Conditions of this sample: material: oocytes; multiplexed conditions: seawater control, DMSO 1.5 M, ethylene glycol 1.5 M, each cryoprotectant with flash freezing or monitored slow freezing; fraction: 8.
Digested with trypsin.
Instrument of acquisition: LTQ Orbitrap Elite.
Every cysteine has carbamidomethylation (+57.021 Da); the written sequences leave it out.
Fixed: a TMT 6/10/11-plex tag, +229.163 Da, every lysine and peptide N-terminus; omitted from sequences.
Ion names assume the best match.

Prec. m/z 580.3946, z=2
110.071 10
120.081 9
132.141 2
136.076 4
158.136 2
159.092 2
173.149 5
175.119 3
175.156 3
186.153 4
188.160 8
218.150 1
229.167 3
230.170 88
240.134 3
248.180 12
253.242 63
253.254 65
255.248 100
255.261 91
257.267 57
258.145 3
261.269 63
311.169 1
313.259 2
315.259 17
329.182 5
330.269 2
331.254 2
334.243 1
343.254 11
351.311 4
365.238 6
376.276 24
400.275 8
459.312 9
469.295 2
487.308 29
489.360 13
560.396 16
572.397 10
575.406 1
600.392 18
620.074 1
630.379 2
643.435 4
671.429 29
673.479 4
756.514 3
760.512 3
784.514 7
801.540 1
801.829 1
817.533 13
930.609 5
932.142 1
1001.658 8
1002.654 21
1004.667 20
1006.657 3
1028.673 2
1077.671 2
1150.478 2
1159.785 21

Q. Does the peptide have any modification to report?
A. No, nothing to report.

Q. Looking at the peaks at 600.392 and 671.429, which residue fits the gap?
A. With a residue mass of 71.037, alanine (A) matches the gap of 71.037.

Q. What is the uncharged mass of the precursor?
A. That works out to 1158.775 Da: (m/z − 1.00728) × 2.

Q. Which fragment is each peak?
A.
* 376.276 = y1 +K
* 489.360 = y2 +I
* 560.396 = y3 +A
* 673.479 = y4 +I
* 760.512 = y5 +S
* 817.533 = y6 +G
* 343.254 = b1 +L
* 400.275 = b2 +G
* 487.308 = b3 +S
* 600.392 = b4 +I
* 671.429 = b5 +A
* 784.514 = b6 +I
* 469.295 = b3-H2O
* 315.259 = a1
* 459.312 = a3
* 572.397 = a4
* 643.435 = a5
* 756.514 = a6
* 1159.785 = precursor
* 240.134 = internal GSI-H2O
* 258.145 = internal GSI
* 329.182 = internal GSIA
* 230.170 = whole tag

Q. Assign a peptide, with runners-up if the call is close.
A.
#1 LGSIAIK | 99%

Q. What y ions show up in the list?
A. y1, y2, y3, y4, y5 and y6.

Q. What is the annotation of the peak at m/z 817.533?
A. m/z 817.533, ion y6, the last 6 residues (GSIAIK), charge 1+.

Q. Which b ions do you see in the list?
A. b1, b2, b3, b4, b5 and b6.